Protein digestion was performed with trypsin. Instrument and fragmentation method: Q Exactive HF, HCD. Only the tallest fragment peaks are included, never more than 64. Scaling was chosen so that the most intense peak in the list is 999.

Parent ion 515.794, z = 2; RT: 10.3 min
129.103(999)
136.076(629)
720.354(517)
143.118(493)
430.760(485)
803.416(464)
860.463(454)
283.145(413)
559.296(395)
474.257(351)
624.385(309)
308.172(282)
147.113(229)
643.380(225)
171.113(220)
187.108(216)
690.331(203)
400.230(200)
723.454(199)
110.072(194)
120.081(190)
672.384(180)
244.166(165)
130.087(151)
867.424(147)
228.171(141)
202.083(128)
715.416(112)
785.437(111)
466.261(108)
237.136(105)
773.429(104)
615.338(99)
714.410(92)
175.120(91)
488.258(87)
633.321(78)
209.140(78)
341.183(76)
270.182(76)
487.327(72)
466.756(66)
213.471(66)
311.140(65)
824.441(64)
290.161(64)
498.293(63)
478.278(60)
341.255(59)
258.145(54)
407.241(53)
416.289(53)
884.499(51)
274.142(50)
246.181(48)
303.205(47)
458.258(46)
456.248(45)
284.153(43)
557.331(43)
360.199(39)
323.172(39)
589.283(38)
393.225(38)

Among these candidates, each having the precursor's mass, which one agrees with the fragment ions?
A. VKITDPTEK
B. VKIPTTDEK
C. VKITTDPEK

A, sequence VKITDPTEK. The b and y ion matches total 9 for A, 7 for B and 7 for C.

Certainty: 99%
Annotation: 147.113 y1 | 474.257 y4 | 589.283 y5 | 690.331 y6 | 803.416 y7 | 466.261 y8(2+) | 228.171 b2 | 341.255 b3 | 557.331 b5 | 129.103 y1-18 | 130.087 y1-17 | 258.145 y2-18 | 456.248 y4-18
Likely also present: AVHVHALGVK (2+, m/z 515.81): 171.113 b2 | 246.181 y2 | 303.205 y3 | 308.172 b3 | 407.241 b4 | 416.289 y4 | 487.327 y5 | 615.338 b6 | 624.385 y6 | 723.454 y7